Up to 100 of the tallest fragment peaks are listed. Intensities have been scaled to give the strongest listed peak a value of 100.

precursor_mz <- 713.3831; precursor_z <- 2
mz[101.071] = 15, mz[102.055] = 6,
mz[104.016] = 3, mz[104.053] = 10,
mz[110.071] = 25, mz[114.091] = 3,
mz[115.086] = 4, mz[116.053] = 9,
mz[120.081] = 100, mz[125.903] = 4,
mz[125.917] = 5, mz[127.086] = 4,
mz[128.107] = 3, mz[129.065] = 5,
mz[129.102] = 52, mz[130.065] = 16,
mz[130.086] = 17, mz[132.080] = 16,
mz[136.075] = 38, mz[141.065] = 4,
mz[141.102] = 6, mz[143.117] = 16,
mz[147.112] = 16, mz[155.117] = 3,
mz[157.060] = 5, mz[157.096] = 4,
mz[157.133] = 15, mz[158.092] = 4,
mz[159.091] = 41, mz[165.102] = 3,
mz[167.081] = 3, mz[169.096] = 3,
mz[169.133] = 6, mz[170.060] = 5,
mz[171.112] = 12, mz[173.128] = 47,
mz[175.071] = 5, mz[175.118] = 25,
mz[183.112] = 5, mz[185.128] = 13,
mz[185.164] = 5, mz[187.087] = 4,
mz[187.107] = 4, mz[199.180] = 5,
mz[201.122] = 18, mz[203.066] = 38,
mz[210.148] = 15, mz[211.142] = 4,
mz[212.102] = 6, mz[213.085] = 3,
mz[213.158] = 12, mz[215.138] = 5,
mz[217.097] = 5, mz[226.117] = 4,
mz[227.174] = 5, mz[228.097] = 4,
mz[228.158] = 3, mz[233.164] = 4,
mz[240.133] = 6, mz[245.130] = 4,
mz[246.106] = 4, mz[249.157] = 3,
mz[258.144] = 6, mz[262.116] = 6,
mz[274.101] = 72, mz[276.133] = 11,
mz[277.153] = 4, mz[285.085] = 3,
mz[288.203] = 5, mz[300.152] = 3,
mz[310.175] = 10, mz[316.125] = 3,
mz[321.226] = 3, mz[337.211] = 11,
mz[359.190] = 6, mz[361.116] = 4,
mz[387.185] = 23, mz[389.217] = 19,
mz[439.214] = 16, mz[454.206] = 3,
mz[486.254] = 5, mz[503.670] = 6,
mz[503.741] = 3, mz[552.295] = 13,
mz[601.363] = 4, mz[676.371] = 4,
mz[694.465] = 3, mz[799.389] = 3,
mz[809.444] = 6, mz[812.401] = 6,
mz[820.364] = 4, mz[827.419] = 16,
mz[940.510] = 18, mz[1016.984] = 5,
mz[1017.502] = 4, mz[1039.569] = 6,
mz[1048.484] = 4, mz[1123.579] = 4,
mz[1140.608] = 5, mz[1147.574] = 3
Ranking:
- SDALVIFQLYEK - 99%
Modifications: none
Matched intensity: 46%
Protein's organism: Homo sapiens
Observed mass: 1424.752 Da
Residues the ladder does not order: S1-D2, F7-Q8, Y10-E11
Marked peaks:
imm Q 101.071
imm E 102.055
imm F 120.081
y1-H2O+ 129.102
y1-NH3+ 130.086
imm Y 136.075
y1+ 147.112
a2+ 175.071
b2+ 203.066
a3+ 246.106
y2-H2O+ 258.144
b3+ 274.101
internal DAL 300.152
a4+ 359.190
b4+ 387.185
internal IFQ 389.217
y3+ 439.214
b5+ 486.254
y4+ 552.295
y6+ 827.419
y7+ 940.510
y8+ 1039.569

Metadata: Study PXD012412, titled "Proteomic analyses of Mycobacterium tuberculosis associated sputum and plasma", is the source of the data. The study covers Mycobacterium tuberculosis and Homo sapiens. The digesting enzyme was trypsin. The instrument was Q Exactive, and the fragmentation method was HCD.